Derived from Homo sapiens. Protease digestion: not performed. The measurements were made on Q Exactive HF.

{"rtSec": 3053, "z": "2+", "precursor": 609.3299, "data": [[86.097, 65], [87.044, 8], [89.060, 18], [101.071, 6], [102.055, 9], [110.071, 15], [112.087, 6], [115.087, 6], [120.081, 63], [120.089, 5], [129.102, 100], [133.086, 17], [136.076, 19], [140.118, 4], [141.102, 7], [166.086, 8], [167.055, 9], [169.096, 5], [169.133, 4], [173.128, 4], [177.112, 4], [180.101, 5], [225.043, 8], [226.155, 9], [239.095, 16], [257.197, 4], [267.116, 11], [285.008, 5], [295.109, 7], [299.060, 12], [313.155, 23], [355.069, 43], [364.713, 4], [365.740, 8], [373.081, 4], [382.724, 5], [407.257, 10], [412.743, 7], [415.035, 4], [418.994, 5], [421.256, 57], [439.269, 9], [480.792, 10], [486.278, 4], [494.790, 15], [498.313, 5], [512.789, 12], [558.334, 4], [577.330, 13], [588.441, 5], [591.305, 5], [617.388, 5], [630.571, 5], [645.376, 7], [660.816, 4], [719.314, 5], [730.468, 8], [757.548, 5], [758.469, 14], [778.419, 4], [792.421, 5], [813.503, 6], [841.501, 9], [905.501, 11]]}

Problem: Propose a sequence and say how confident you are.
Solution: RVKNFLM(ox)FF
How sure: near certain

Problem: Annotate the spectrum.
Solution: 86.10: L/I immonium | 112.09: R-NH3 immonium | 120.08: F immonium | 166.09: y1 | 313.16: y2 | 498.31: b4 | 577.33: parent-CH4SO++ | 617.39: a5 | 645.38: b5 | 730.47: a6 | 758.47: b6 | 841.50: b7-CH4SO | 905.50: b7

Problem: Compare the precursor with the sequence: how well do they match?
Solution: m/z calculated: 609.3286. Resulting error: +2.1 ppm.

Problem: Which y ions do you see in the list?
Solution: y1 and y2.

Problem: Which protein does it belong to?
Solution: UDP-glucuronosyltransferase 3A1 (UGT3A1, Q6NUS8), residues 200 to 208; it is shared, with other genes numbering 1.